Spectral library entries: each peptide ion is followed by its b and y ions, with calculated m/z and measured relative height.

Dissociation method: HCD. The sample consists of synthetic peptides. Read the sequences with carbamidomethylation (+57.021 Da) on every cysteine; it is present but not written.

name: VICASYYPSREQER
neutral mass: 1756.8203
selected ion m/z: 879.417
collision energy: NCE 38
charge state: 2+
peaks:
175.12 (int. 100.0) "y1"
213.16 (int. 46.0) "b2"
304.16 (int. 5.3) "y2"
373.19 (int. 57.9) "b3"
432.22 (int. 27.6) "y3"
444.23 (int. 7.9) "b4"
451.23 (int. 18.4) "y7²⁺"
531.26 (int. 7.9) "b5"
532.76 (int. 17.1) "y8²⁺"
561.26 (int. 15.8) "y4"
614.29 (int. 14.5) "y9²⁺"
657.81 (int. 10.5) "y10²⁺"
693.33 (int. 13.2) "y11²⁺"
773.34 (int. 50.0) "y12²⁺"
829.88 (int. 26.3) "y13²⁺"
901.45 (int. 25.0) "y7"
1064.51 (int. 7.9) "y8"
1197.57 (int. 6.6) "b10"
1227.58 (int. 5.3) "y9"
1314.61 (int. 3.9) "y10"
1326.61 (int. 11.8) "b11"
1385.64 (int. 7.9) "y11"
1454.67 (int. 6.6) "b12"
1545.68 (int. 7.9) "y12"
1583.72 (int. 15.8) "b13"

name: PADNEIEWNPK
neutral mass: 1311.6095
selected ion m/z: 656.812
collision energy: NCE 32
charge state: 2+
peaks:
147.11 (int. 14.0) "y1"
169.10 (int. 43.0) "b2"
244.17 (int. 100.0) "y2"
284.12 (int. 40.0) "b3"
358.21 (int. 38.0) "y3"
398.17 (int. 17.0) "b4"
515.25 (int. 2.0) "y8²⁺"
527.21 (int. 34.0) "b5"
544.29 (int. 40.0) "y4"
640.29 (int. 13.0) "b6"
673.33 (int. 45.0) "y5"
769.34 (int. 15.0) "b7"
786.41 (int. 39.0) "y6"
915.46 (int. 16.0) "y7"
955.42 (int. 7.0) "b8"
1029.50 (int. 18.0) "y8"
1069.46 (int. 6.0) "b9"
1144.53 (int. 41.0) "y9"
1215.56 (int. 35.0) "y10"

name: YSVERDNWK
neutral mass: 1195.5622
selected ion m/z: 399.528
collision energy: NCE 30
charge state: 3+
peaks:
147.11 (int. 28.0) "y1"
251.10 (int. 6.0) "b2"
333.19 (int. 8.0) "y2"
359.69 (int. 6.0) "y5²⁺"
424.21 (int. 14.0) "y6²⁺"
447.24 (int. 8.0) "y3"
473.74 (int. 38.0) "y7²⁺"
517.26 (int. 100.0) "y8²⁺"
562.26 (int. 2.0) "y4"
718.36 (int. 4.0) "y5"
847.41 (int. 16.0) "y6"

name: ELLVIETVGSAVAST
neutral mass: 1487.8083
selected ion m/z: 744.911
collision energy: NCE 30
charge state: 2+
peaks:
120.07 (int. 30.0) "y1"
207.10 (int. 60.0) "y2"
243.13 (int. 95.0) "b2"
278.13 (int. 11.0) "y3"
356.22 (int. 100.0) "b3"
377.20 (int. 5.0) "y4"
455.29 (int. 58.0) "b4"
568.37 (int. 13.0) "b5"
592.29 (int. 4.0) "y7"
691.36 (int. 4.0) "y8"
697.41 (int. 8.0) "b6"
792.41 (int. 4.0) "y9"
798.46 (int. 12.0) "b7"
897.53 (int. 13.0) "b8"
954.55 (int. 9.0) "b9"
1041.58 (int. 4.0) "b10"

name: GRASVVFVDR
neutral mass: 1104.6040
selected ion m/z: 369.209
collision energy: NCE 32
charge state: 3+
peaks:
175.12 (int. 72.0) "y1"
214.13 (int. 6.0) "b2"
268.64 (int. 2.0) "y4²⁺"
285.17 (int. 3.0) "b3"
290.15 (int. 25.0) "y2"
372.20 (int. 41.0) "b4"
389.21 (int. 57.0) "y3"
471.27 (int. 91.0) "b5"
536.28 (int. 100.0) "y4"
570.34 (int. 24.0) "b6"
635.35 (int. 9.0) "y5"
717.40 (int. 3.0) "b7"

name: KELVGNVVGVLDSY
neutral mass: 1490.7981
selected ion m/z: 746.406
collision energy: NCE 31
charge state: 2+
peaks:
182.08 (int. 67.0) "y1"
258.14 (int. 7.0) "b2"
269.11 (int. 100.0) "y2"
370.72 (int. 3.0) "b7²⁺"
371.23 (int. 11.0) "b3"
384.14 (int. 19.0) "y3"
420.25 (int. 3.0) "b8²⁺"
448.76 (int. 13.0) "b9²⁺"
470.30 (int. 21.0) "b4"
497.22 (int. 16.0) "y4"
498.30 (int. 8.0) "b10²⁺"
527.32 (int. 6.0) "b5"
641.36 (int. 10.0) "b6"
653.31 (int. 6.0) "y6"
655.87 (int. 3.0) "b13²⁺"
740.43 (int. 35.0) "b7"
752.38 (int. 8.0) "y7"
839.50 (int. 44.0) "b8"
896.52 (int. 51.0) "b9"
995.59 (int. 69.0) "b10"
1108.67 (int. 26.0) "b11"
1223.70 (int. 23.0) "b12"
1310.73 (int. 5.0) "b13"

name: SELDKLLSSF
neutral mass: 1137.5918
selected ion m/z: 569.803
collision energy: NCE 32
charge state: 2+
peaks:
166.09 (int. 82.0) "y1"
217.08 (int. 100.0) "b2"
253.12 (int. 55.0) "y2"
330.17 (int. 8.0) "b3"
340.15 (int. 11.0) "y3"
443.75 (int. 2.0) "b8²⁺"
445.19 (int. 10.0) "b4"
453.23 (int. 2.0) "y4"
566.32 (int. 3.0) "y5"
573.29 (int. 8.0) "b5"
686.37 (int. 27.0) "b6"
694.41 (int. 16.0) "y6"
799.46 (int. 21.0) "b7"
809.44 (int. 34.0) "y7"
886.49 (int. 16.0) "b8"
922.52 (int. 53.0) "y8"
973.52 (int. 7.0) "b9"